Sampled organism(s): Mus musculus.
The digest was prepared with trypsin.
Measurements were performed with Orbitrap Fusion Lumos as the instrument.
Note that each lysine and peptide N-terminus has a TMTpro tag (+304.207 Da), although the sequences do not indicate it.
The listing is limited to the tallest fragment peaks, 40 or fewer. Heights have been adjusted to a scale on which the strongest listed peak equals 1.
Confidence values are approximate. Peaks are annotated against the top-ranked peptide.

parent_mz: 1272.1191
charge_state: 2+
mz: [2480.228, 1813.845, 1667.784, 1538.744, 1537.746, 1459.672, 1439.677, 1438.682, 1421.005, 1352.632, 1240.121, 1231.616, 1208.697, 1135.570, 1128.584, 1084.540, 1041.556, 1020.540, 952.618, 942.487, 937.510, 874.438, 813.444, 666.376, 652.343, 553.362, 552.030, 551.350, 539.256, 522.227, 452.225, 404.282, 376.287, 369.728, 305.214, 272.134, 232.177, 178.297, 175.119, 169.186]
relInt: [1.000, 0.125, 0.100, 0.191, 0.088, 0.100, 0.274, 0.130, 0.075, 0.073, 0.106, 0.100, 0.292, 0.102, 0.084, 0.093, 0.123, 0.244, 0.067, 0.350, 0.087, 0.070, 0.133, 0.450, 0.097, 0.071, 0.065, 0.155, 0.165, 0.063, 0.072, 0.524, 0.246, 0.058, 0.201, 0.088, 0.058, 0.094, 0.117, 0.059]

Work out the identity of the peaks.
175.119 y1+ +R
452.225 y3+ +YN
539.256 y4+ +S
652.343 y5+ +L
937.510 y8+ +ATL
1084.540 y9+ +M[+15.9949]
404.282 b1+ +V
551.350 b2+ +F
666.376 b3+ +D
813.444 b4+ +F
942.487 b5+ +E
1041.556 b6+ +V
1128.584 b7+ +S
272.134 y2-NH3+
522.227 y4-NH3+
1020.540 y9-CH4SO+
1135.570 y10-CH4SO+
1438.682 y13-CH4SO+
1537.746 y14-CH4SO+
1813.845 y16-CH4SO+
376.287 a1+
1240.121 p-CH4SO++
305.214 cleaved tag

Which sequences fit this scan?
VFDFEVSSEDM[+15.9949]ATLLSYNR
Confidence in the match: very high

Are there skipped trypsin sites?
It has none.